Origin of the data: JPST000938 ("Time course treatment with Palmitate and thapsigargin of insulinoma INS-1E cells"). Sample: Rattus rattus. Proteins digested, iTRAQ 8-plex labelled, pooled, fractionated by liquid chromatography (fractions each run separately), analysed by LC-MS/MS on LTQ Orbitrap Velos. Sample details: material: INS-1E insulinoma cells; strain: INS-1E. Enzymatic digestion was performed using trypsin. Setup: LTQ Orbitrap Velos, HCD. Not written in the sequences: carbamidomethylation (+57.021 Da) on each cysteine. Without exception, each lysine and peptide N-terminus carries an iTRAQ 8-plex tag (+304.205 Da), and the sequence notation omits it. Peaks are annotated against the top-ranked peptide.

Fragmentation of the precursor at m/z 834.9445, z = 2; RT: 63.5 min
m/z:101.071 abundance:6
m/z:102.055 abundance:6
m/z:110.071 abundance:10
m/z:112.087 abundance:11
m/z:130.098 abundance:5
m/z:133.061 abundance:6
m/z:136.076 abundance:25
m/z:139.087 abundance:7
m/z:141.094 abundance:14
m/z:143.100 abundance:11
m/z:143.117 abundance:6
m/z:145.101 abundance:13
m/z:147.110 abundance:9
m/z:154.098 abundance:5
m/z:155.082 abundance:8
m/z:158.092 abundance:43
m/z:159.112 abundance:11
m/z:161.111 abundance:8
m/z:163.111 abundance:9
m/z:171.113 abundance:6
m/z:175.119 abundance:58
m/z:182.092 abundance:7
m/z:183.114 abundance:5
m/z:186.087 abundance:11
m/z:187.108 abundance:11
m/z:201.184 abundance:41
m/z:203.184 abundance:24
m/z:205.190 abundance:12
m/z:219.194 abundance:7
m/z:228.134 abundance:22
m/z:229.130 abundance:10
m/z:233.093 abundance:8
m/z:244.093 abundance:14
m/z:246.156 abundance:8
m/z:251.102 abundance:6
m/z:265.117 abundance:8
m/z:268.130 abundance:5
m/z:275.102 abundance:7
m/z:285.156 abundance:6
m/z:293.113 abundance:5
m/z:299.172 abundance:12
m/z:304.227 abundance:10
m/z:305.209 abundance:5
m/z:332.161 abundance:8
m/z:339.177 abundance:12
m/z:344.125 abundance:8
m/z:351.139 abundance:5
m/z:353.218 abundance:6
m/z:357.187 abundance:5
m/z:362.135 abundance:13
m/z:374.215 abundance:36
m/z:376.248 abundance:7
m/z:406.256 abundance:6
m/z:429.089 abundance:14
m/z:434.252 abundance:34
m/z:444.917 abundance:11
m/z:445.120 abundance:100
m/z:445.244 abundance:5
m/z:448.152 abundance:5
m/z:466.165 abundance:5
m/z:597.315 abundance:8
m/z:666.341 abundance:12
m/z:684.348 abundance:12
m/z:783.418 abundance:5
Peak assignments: 175.119 is y_1 | 158.092 is y_1-NH3 | 374.215 is y_3 | 434.252 is b_1 | 136.076 is immonium Y | 684.348 is b_3 | 666.341 is b_3-H2O | 299.172 is internal-LNA | 112.087 is immonium R-NH3 | 229.130 is y_2-NH3 | 246.156 is y_2 | 597.315 is b_2 | 102.055 is immonium E | 285.156 is internal-NAV | 101.071 is immonium Q | 406.256 is a_1 | 357.187 is y_3-NH3 | 783.418 is b_4 | 305.209 is whole tag
Candidates: {"EYSVLNAVDQAR": "99%"}
Mods: only the fixed ones | Theoretical neutral mass: 1667.8786 Da | Precursor error: -2.5 ppm | Neutral mass: 1667.874 Da | Order not fixed by the main ion series: L5-D9